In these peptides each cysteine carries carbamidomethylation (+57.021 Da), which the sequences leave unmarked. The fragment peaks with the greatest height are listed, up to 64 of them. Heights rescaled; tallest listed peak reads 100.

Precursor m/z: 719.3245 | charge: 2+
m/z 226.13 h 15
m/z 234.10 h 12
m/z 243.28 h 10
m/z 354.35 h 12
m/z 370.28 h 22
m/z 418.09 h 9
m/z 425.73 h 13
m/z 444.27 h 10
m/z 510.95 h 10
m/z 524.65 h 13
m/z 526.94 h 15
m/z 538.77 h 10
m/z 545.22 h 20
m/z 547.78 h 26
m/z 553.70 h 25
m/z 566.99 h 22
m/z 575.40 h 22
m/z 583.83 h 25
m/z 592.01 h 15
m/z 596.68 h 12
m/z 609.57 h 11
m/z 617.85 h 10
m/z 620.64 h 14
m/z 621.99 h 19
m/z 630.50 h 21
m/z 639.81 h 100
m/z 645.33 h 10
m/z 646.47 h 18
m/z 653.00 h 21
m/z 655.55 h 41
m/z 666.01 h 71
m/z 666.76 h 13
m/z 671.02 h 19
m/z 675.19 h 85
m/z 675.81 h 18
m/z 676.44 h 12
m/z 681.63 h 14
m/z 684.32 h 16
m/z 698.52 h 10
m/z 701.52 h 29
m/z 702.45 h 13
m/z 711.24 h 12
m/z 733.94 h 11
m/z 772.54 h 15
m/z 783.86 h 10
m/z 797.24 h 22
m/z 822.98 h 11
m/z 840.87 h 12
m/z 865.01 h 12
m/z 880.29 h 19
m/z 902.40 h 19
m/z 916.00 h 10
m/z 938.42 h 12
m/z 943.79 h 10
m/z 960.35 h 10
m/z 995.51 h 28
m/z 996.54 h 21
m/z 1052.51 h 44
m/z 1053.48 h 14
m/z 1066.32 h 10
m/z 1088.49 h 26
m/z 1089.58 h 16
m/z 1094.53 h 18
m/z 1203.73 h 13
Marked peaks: 772.54 y8, 996.54 y10, 655.55 y13 2+, 995.51 b10, 1052.51 b11, 666.01 b14-H2O 2+, 675.19 b14 2+ or y14-H2O 2+, 1053.48 b11 M+1
Best hit: AGTDPSHMPTGPQAA (0.99)
Mass error: -0.7 ppm; Cleavages seen: 5 of 14; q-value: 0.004; Protein's organism: Homo sapiens; Peptide ends: one end was not made by the enzyme; Residues the ladder does not order: A1-G2, T3-P5, S6-H7, M8-T10, P12-A15

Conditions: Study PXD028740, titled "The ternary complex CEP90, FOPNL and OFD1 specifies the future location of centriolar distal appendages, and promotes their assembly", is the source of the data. The sample originates from Homo sapiens. Sample conditions: strain: HEK293 Flp-In T-REx; material: centrosome-nucleus complexes; extract: streptavidin pull-down (BioID). Proteins were digested with trypsin. Instrument used: Orbitrap Fusion. Fragmentation used: CID. Fragment masses are of low resolution, good to about 0.5 m/z.